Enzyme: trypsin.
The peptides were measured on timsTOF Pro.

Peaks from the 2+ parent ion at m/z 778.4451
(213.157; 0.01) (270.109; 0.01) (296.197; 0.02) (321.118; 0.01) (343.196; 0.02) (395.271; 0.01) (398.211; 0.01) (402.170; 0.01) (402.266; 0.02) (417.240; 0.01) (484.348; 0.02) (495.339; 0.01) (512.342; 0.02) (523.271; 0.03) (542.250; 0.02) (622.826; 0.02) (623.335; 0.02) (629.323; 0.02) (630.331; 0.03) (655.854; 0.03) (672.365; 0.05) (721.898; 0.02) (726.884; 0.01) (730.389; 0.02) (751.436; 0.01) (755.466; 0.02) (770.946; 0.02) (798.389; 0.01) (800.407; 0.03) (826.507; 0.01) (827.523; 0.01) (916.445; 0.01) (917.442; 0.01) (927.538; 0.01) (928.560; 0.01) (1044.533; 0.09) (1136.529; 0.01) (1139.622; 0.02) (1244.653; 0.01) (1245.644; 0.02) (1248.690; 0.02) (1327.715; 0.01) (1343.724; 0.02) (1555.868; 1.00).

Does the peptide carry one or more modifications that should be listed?
Yes. The peptide carries the following: deamidation on N11.

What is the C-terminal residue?
K, that is, lysine.

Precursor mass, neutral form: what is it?
1554.876 Da, calculated as (m/z − 1.00728) × 2.

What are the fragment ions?
b2 (213.16), internal-PN[+0.9840]G (270.11), y3-NH3 (343.20), y4 (417.24), a5 (484.35), b5 (512.34), y12²⁺ (622.83), y6 (629.32), b13²⁺ (655.85), y13²⁺ (672.37), y14²⁺ (721.90), b7 (755.47), b8 (826.51), y9 (916.45), y9 13C (917.44), b9 (927.54), y10 (1044.53), b11 (1139.62), y12 (1244.65), y13 (1343.72), precursor (1555.87)

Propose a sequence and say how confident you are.
IVVSIKDATPN[+0.9840]GNVK
Match confidence: 90%

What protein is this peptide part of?
Large ribosomal subunit protein uL14 (rplN, A5FMZ0), residues 39 to 53.

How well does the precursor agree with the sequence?
That is an error of +8.9 ppm, since the calculated m/z is 778.4381.